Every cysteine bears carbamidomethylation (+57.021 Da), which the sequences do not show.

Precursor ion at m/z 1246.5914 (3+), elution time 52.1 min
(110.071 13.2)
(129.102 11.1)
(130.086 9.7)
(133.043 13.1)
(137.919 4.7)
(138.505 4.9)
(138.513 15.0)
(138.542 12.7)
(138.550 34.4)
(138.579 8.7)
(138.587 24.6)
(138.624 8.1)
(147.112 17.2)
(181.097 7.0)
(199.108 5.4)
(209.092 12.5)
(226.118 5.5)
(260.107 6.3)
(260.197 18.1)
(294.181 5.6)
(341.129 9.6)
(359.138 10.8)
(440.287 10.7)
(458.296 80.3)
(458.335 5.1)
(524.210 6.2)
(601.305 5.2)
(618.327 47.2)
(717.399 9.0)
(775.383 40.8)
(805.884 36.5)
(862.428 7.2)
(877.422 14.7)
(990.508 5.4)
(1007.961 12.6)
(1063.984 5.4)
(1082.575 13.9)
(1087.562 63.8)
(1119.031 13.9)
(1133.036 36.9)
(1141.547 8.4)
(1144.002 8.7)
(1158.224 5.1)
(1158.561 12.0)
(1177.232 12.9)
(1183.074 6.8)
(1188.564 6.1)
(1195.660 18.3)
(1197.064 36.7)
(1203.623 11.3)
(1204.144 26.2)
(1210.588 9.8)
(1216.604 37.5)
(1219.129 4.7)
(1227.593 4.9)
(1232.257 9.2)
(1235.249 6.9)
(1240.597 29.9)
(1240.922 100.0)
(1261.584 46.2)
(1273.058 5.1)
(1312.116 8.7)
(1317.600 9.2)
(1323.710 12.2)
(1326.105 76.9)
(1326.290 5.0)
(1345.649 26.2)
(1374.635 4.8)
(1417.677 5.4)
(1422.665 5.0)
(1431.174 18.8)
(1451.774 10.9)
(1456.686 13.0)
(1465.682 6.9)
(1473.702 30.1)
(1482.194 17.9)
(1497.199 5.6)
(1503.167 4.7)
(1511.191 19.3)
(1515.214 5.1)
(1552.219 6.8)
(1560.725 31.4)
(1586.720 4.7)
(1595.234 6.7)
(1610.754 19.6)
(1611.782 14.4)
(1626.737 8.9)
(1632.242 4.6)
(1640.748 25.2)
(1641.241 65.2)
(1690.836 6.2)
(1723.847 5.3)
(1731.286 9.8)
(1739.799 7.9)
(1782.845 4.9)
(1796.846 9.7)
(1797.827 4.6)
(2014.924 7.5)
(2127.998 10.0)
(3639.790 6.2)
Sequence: PQGPQ(-nh3)QRPPLLQQCCNELHQEEPLCVCPTLK [long shot] or PQGPQQ(-nh3)RPPLLQQCCNELHQEEPLCVCPTLK [long shot] or PQ(-nh3)GPQQRPPLLQQCCNELHQEEPLCVCPTLK [long shot]
Neutral mass: 3736.752 Da
Ion assignments (first sequence):
147.112 y1
260.197 y2
458.296 y4
618.327 y5
717.399 y6
877.422 y7
990.508 y8
1087.562 y9
1216.604 y10
1345.649 y11
1473.702 y12
1610.754 y13
805.884 y13++
1723.847 y14
862.428 y14++
1063.984 y17++
1144.002 y18++
1482.194 y24++
226.118 b2
775.383 b7
1082.575 b10
1195.660 b11
1323.710 b12
1451.774 b13
2014.924 b17
1007.961 b17++
2127.998 b18
1133.036 b19++
1197.064 b20++
1261.584 b21++
1326.105 b22++
1374.635 b23++
1431.174 b24++
1511.191 b25++
1560.725 b26++
1640.748 b27++
1739.799 b29++
129.102 y1-H2O
130.086 y1-NH3
440.287 y4-H2O
601.305 y5-NH3
1456.686 y12-NH3
209.092 b2-NH3
1317.600 b22-NH3++
1422.665 b24-NH3++
1552.219 b26-NH3++
1731.286 b29-NH3++
1240.597 precursor-H2O+++
1240.922 precursor-NH3+++
181.097 int(PT-H2O)
199.108 int(PT)
260.107 int(CV)
341.129 int(CPT-H2O)
359.138 int(CPT)
524.210 int(HQEE)
110.071 Imm-H
133.043 Imm-C(cam)
1641.241 b27++ 13C

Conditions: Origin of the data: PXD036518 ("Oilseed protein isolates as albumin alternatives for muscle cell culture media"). Conditions of this sample: organism: Brassica napus; material: rapeseed protein isolate; extract: alkaline extraction, acid precipitation, soluble at pH 7.2, ultrafiltration 3 kDa. The peptides come from proteins digested with trypsin. MS2 spectra: HCD, acquired on Orbitrap Exploris 480.